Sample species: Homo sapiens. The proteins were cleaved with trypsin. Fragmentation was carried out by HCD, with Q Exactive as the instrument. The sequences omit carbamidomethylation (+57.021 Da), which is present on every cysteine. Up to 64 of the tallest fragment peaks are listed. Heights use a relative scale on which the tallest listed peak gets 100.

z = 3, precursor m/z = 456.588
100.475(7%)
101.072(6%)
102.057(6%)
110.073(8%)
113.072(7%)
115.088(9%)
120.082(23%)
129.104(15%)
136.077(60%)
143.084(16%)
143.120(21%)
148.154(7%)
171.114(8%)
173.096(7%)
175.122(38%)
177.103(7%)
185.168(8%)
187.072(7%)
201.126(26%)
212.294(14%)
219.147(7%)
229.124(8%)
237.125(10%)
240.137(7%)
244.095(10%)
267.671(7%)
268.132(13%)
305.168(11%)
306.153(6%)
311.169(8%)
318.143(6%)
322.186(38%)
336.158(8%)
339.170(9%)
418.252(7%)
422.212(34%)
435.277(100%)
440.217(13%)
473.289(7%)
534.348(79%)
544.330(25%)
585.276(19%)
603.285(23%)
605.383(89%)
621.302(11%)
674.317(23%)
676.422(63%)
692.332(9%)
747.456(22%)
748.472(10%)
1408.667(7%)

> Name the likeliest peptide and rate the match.
  EGVATYAAAVLFR, almost certain, 99%

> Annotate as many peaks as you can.
a1 (102.057); int(AA-CO) (115.088); imm F (120.082); imm Y (136.077); int(AA) (143.084); int(VA-CO) (143.120); int(VA) (171.114); y1 (175.122); b2 (187.072); y4 2+ (267.671); b3-H2O (268.132); y2-NH3 (305.168); y2 (322.186); int(ATY) (336.158); b4-H2O (339.170); y3-NH3 (418.252); y3 (435.277); b5-H2O (440.217); y4 (534.348); b6-H2O (603.285); y5 (605.383); b6 (621.302); b7-H2O (674.317); y6 (676.422); b7 (692.332); y7 (747.456)